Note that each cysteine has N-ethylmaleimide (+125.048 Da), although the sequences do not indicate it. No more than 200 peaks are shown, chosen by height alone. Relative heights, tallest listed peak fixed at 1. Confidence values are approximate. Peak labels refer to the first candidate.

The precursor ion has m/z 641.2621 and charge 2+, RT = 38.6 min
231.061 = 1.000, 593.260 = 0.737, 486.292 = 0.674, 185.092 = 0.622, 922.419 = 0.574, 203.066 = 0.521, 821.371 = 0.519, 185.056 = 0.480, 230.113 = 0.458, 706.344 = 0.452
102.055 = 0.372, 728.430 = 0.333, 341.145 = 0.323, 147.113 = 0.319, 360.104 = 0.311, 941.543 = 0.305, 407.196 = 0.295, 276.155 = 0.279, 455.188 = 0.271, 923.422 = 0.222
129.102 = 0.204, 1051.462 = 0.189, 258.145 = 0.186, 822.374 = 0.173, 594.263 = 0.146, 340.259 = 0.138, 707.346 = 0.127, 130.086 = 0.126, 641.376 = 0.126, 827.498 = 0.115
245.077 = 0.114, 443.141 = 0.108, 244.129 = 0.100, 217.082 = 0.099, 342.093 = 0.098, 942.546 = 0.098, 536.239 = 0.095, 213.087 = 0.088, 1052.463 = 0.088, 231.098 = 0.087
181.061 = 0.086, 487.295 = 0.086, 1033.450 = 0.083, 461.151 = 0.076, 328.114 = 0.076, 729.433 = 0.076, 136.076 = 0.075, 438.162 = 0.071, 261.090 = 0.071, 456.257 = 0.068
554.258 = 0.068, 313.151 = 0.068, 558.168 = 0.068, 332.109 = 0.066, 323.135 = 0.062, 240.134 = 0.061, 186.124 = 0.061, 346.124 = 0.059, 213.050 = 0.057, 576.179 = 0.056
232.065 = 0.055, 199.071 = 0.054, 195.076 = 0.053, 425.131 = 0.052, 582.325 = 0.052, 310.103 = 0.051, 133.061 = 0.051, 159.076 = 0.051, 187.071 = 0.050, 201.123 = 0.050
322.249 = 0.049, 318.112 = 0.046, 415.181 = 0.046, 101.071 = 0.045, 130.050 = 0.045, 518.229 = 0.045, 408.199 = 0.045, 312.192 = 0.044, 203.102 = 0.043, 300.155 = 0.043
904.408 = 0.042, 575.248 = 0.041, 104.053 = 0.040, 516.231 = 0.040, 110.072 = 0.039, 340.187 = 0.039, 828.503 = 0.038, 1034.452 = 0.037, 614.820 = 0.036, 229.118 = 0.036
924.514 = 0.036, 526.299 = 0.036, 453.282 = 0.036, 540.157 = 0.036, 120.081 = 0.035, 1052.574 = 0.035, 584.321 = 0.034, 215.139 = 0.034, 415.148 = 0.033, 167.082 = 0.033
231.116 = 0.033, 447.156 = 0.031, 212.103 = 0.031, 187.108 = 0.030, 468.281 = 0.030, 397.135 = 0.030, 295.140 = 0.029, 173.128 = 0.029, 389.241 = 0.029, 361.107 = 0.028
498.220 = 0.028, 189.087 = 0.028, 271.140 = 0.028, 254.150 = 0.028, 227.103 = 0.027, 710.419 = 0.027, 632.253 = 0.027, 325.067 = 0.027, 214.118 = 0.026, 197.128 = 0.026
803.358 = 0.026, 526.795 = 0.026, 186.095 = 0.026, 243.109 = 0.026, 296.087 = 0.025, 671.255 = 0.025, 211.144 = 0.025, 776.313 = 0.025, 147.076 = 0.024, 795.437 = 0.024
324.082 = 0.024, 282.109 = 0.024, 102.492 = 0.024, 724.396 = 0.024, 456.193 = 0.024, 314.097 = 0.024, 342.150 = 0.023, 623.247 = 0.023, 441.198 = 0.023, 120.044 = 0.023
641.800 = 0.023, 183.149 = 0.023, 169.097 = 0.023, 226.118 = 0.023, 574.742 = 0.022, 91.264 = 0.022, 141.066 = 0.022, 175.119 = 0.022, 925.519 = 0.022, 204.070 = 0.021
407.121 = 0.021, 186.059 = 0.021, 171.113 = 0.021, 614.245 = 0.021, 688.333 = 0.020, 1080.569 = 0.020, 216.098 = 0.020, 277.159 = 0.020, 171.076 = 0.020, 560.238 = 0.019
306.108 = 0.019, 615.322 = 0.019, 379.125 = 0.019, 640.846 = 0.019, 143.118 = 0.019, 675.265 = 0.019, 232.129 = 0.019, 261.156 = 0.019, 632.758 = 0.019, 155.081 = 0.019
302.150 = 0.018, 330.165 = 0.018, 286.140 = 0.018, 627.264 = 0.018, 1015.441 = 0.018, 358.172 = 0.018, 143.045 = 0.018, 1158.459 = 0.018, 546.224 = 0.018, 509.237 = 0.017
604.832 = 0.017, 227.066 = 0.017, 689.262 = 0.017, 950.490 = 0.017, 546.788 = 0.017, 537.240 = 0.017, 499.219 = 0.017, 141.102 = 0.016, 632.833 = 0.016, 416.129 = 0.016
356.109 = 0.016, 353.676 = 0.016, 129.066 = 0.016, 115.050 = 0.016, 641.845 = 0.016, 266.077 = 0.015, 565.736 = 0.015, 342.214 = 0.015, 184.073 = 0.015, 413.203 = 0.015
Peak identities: 147.11 y1 +K | 276.16 y2 +E | 407.20 y3 +M | 536.24 y4 +E | 593.26 y5 +G | 706.34 y6 +L | 353.68 y6++ | 821.37 y7 +D | 922.42 y8 +T | 1051.46 y9 +E | 231.06 b2 +DD | 360.10 b3 +E | 461.15 b4 +T | 576.18 b5 +D | 689.26 b6 +L | 129.10 y1-H2O | 130.09 y1-NH3 | 258.15 y2-H2O | 518.23 y4-H2O | 575.25 y5-H2O | 688.33 y6-H2O | 803.36 y7-H2O | 904.41 y8-H2O | 1033.45 y9-H2O | 574.74 y10-H2O++ | 213.05 b2-H2O | 342.09 b3-H2O | 443.14 b4-H2O | 558.17 b5-H2O | 671.26 b6-H2O | 203.07 a2 | 332.11 a3 | 632.25 p-H2O++ | 143.12 int LG-CO | 159.08 int GE-CO | 171.11 int LG | 187.07 int GE | 189.09 int TD-CO | 199.07 int TD-H2O | 201.12 int DL-CO | 203.10 int ET-CO | 213.09 int ET-H2O | 217.08 int TD | 227.07 int DE-H2O | 229.12 int DL | 231.10 int ET | 245.08 int DE | 261.09 int EM | 286.14 int DLG | 300.16 int LGE | 318.11 int GEM | 328.11 int DET-H2O | 330.17 int TDL | 346.12 int DET | 415.18 int DLGE | 447.16 int GEME | 102.06 E immonium | 104.05 M immonium | 204.07 a2 M+1 | 232.07 b2 M+1 | 277.16 y2 M+1 | 361.11 b3 M+1 | 408.20 y3 M+1 | 537.24 y4 M+1 | 594.26 y5 M+1 | 632.76 p-H2O++ M+1 | 707.35 y6 M+1 | 822.37 y7 M+1 | 923.42 y8 M+1 | 1034.45 y9-H2O M+1 | 1052.46 y9 M+1
Shortlist:
#1 DDETDLGEMEK, 99%
Mods: none
Share of listed intensity explained: 55%
Bonds covered: 9 of 10
Measured neutral mass: 1280.510 Da

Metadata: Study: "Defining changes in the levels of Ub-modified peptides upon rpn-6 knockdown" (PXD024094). organism=Caenorhabditis elegans. Experimental condition: material: whole worms; genotype: wild type; time: day 5 of adulthood; extract: diGly (K-ε-GG) peptide enrichment; treatment: vector RNAi (control). Proteins were cut into peptides with trypsin. Data were collected with HCD fragmentation on Q Exactive HF.